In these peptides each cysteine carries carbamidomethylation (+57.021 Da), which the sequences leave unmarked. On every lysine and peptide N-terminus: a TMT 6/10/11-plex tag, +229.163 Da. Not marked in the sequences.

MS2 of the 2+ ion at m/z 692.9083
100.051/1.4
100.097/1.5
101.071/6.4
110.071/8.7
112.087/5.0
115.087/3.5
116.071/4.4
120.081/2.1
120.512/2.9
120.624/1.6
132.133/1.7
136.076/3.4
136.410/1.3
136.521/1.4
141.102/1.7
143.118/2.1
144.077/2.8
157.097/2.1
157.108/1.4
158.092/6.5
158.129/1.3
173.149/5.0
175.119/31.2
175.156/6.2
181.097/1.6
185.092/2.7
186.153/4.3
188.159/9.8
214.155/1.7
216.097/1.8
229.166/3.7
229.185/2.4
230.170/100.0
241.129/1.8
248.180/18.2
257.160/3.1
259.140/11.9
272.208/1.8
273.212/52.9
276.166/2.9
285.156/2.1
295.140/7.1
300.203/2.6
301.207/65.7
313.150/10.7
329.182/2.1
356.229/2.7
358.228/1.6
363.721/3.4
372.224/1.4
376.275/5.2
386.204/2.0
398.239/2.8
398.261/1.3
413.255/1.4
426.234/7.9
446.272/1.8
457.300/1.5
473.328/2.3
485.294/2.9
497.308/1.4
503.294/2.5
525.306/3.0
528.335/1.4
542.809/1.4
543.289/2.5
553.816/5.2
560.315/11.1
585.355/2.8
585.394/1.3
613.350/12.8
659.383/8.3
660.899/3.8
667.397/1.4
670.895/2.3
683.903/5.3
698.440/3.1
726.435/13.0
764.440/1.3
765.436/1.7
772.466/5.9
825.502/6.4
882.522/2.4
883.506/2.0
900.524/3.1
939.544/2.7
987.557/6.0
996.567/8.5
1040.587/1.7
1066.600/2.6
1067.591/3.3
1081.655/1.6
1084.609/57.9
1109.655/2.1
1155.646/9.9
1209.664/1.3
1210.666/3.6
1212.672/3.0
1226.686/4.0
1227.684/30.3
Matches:
1) APSQLVGGGITR 0.99
Chemical formula: C57[13C]4H106N17[15N]O18
Error: -1.2 ppm
Matched intensity: 72%
Bonds covered: 11 of 11
Observed mass: 1383.802 Da
Cleavage: one end was not made by the enzyme
Ion assignments:
230.170 → cleaved tag
301.207 → b1
1084.609 → y11
273.212 → a1
175.119 → y1
726.435 → b5
613.350 → b4
259.140 → y2-NH3
560.315 → y6
313.150 → internal PSQ
996.567 → b9
659.383 → y7
426.234 → internal PSQL
295.140 → internal PSQ-H2O
158.092 → y1-NH3
101.071 → Imm-Q
825.502 → b6
987.557 → y10
772.466 → y8
683.903 → prec-H2O++
112.087 → Imm-R-NH3
1067.591 → y11-NH3
900.524 → y9
698.440 → a5
525.306 → internal PSQLV
485.294 → b3
276.166 → y2
398.239 → internal QLVG
585.355 → a4
939.544 → b8
185.092 → internal PS
1066.600 → y11-H2O
543.289 → y6-NH3
503.294 → y5
882.522 → b7
1109.655 → b10
157.097 → internal VG
329.182 → internal SQL
285.156 → internal GGGI
883.506 → y9-NH3
446.272 → y4
216.097 → internal SQ
1081.655 → a10
457.300 → a3
157.108 → y1-H2O
372.224 → y3-NH3
542.809 → y11++
398.261 → b2

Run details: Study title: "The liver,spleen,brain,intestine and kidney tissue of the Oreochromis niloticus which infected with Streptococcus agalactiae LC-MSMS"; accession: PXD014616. The sample originates from Oreochromis niloticus niloticus. Sample details: fraction: 10. The protease used was trypsin. Setup: Q Exactive, HCD.